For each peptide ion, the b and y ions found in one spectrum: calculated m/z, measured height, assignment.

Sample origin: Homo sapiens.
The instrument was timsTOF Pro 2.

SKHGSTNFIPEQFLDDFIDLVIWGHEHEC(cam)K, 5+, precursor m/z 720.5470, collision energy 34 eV
m/z:307.143 y:48 ann:y2
m/z:430.206 y:71 ann:b8²⁺
m/z:486.749 y:31 ann:b9²⁺
m/z:573.245 y:30 ann:y4
m/z:598.269 y:100 ann:y9²⁺
m/z:599.796 y:34 ann:b11²⁺
m/z:663.826 y:66 ann:b12²⁺
m/z:704.346 y:75 ann:y11²⁺
m/z:761.859 y:86 ann:y12²⁺
m/z:793.902 y:30 ann:b14²⁺
m/z:818.401 y:26 ann:y13²⁺
m/z:859.406 y:31 ann:b8
m/z:896.368 y:32 ann:y7
m/z:908.929 y:14 ann:b16²⁺
m/z:949.449 y:42 ann:y15²⁺
m/z:972.490 y:62 ann:b9
m/z:1063.504 y:16 ann:y17²⁺
m/z:1082.447 y:38 ann:y8
m/z:1137.038 y:13 ann:y18²⁺
m/z:1195.531 y:13 ann:y9
m/z:1198.585 y:13 ann:b11
m/z:1265.589 y:51 ann:y20²⁺
m/z:1407.684 y:16 ann:y11

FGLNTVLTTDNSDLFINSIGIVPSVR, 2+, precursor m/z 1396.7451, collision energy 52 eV
m/z:432.224 y:31 ann:b4
m/z:458.272 y:100 ann:y4
m/z:557.341 y:34 ann:y5
m/z:632.340 y:8 ann:b6
m/z:727.446 y:22 ann:y7
m/z:745.424 y:19 ann:b7
m/z:840.530 y:40 ann:y8
m/z:927.562 y:17 ann:y9
m/z:947.520 y:7 ann:b9
m/z:1041.605 y:7 ann:y10
m/z:1301.758 y:17 ann:y12
m/z:1378.649 y:22 ann:b13
m/z:1616.901 y:8 ann:y15

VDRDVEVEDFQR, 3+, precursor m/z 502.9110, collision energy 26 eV
m/z:357.674 y:9 ann:b6²⁺
m/z:450.246 y:15 ann:y3
m/z:486.231 y:100 ann:b4
m/z:529.243 y:46 ann:b9²⁺
m/z:565.273 y:30 ann:y4
m/z:585.299 y:32 ann:b5
m/z:646.815 y:17 ann:y10²⁺
m/z:694.315 y:75 ann:y5
m/z:704.329 y:20 ann:y11²⁺
m/z:714.342 y:89 ann:b6
m/z:793.384 y:17 ann:y6
m/z:813.410 y:8 ann:b7

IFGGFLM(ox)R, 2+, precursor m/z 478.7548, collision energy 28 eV
m/z:322.154 y:31 ann:y2
m/z:375.203 y:59 ann:b4
m/z:435.238 y:35 ann:y3
m/z:582.307 y:31 ann:y4
m/z:639.328 y:59 ann:y5
m/z:696.350 y:100 ann:y6
m/z:843.418 y:64 ann:y7

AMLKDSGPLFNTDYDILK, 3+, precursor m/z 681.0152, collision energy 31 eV
m/z:400.702 y:55 ann:b8²⁺
m/z:638.324 y:100 ann:b12²⁺
m/z:651.371 y:18 ann:y5
m/z:669.851 y:68 ann:y11²⁺
m/z:703.344 y:18 ann:b7
m/z:981.489 y:43 ann:y8
m/z:1128.557 y:43 ann:y9

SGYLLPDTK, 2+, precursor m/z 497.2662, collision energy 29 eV
m/z:248.160 y:25 ann:y2
m/z:308.124 y:38 ann:b3
m/z:363.187 y:18 ann:y3
m/z:421.208 y:2 ann:b4
m/z:460.240 y:100 ann:y4
m/z:534.292 y:8 ann:b5
m/z:573.324 y:57 ann:y5
m/z:686.408 y:19 ann:y6
m/z:849.472 y:11 ann:y7
m/z:906.493 y:3 ann:y8

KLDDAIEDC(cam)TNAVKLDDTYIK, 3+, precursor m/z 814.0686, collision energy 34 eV
m/z:450.719 y:28 ann:b8²⁺
m/z:472.240 y:100 ann:b4
m/z:543.277 y:14 ann:b5
m/z:656.361 y:32 ann:b6
m/z:673.798 y:69 ann:b12²⁺
m/z:785.404 y:14 ann:b7
m/z:892.922 y:34 ann:y15²⁺
m/z:900.431 y:14 ann:b8
m/z:984.983 y:38 ann:y17²⁺
m/z:995.541 y:35 ann:y8
m/z:1042.496 y:30 ann:y18²⁺
m/z:1091.004 y:48 ann:b19²⁺
m/z:1094.609 y:76 ann:y9
m/z:1100.010 y:35 ann:y19²⁺
m/z:1156.552 y:14 ann:y20²⁺
m/z:1346.589 y:14 ann:b12
m/z:1445.658 y:32 ann:b13

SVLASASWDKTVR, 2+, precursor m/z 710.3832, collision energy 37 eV
m/z:187.108 y:55 ann:b2
m/z:274.187 y:28 ann:y2
m/z:300.192 y:100 ann:b3
m/z:371.229 y:53 ann:b4
m/z:375.235 y:74 ann:y3
m/z:458.261 y:39 ann:b5
m/z:503.330 y:38 ann:y4
m/z:616.330 y:57 ann:b7
m/z:618.357 y:52 ann:y5
m/z:804.436 y:27 ann:y6
m/z:891.468 y:57 ann:y7
m/z:962.505 y:73 ann:y8
m/z:1049.537 y:66 ann:y9
m/z:1120.575 y:33 ann:y10
m/z:1233.659 y:27 ann:y11

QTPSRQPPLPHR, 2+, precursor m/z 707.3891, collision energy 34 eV
m/z:698.358 y:47 ann:b6
m/z:716.420 y:100 ann:y6
m/z:844.479 y:20 ann:y7
m/z:1184.665 y:98 ann:y10
m/z:1239.659 y:22 ann:b11

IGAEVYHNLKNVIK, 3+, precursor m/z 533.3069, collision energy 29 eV
m/z:260.197 y:33 ann:y2
m/z:359.265 y:19 ann:y3
m/z:470.261 y:36 ann:b5
m/z:473.308 y:86 ann:y4
m/z:483.298 y:88 ann:y8²⁺
m/z:563.306 y:17 ann:b10²⁺
m/z:614.364 y:34 ann:y10²⁺
m/z:669.862 y:78 ann:b12²⁺
m/z:714.404 y:48 ann:y12²⁺
m/z:714.487 y:16 ann:y6
m/z:742.915 y:80 ann:y13²⁺
m/z:770.383 y:45 ann:b7
m/z:828.530 y:39 ann:y7
m/z:884.426 y:100 ann:b8
m/z:965.589 y:16 ann:y8
m/z:1128.652 y:19 ann:y9
m/z:1227.721 y:17 ann:y10
m/z:1356.763 y:17 ann:y11

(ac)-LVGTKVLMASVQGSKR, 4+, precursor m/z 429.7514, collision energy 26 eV
m/z:381.217 y:100 ann:y7²⁺
m/z:482.256 y:48 ann:y9²⁺
m/z:541.334 y:21 ann:b5
m/z:771.440 y:42 ann:b15²⁺
m/z:832.464 y:58 ann:y8

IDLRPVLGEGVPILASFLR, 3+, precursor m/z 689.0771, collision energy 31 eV
m/z:435.271 y:30 ann:y3
m/z:458.784 y:100 ann:y8²⁺
m/z:497.290 y:9 ann:b9²⁺
m/z:522.303 y:21 ann:y4
m/z:525.801 y:48 ann:b10²⁺
m/z:575.335 y:41 ann:b11²⁺
m/z:593.341 y:27 ann:y5
m/z:595.356 y:9 ann:b5
m/z:694.425 y:11 ann:b6
m/z:706.425 y:88 ann:y6
m/z:807.509 y:10 ann:b7
m/z:819.509 y:19 ann:y7
m/z:864.530 y:8 ann:b8
m/z:916.561 y:67 ann:y8
m/z:1015.630 y:43 ann:y9
m/z:1050.594 y:56 ann:b10
m/z:1149.663 y:86 ann:b11

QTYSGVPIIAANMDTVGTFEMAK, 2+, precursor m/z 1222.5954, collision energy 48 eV
m/z:480.209 y:95 ann:b4
m/z:625.301 y:100 ann:y5
m/z:636.299 y:97 ann:b6
m/z:783.371 y:41 ann:y7
m/z:959.520 y:17 ann:b9
m/z:1098.514 y:64 ann:y10
m/z:1229.554 y:36 ann:y11
m/z:1346.677 y:47 ann:b13
m/z:1562.752 y:38 ann:b15
m/z:1598.755 y:19 ann:y15

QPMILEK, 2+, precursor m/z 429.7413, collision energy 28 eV
m/z:276.155 y:71 ann:y2
m/z:389.239 y:75 ann:y3
m/z:502.324 y:47 ann:y4
m/z:583.327 y:95 ann:b5
m/z:633.364 y:100 ann:y5
m/z:712.370 y:16 ann:b6
m/z:730.417 y:29 ann:y6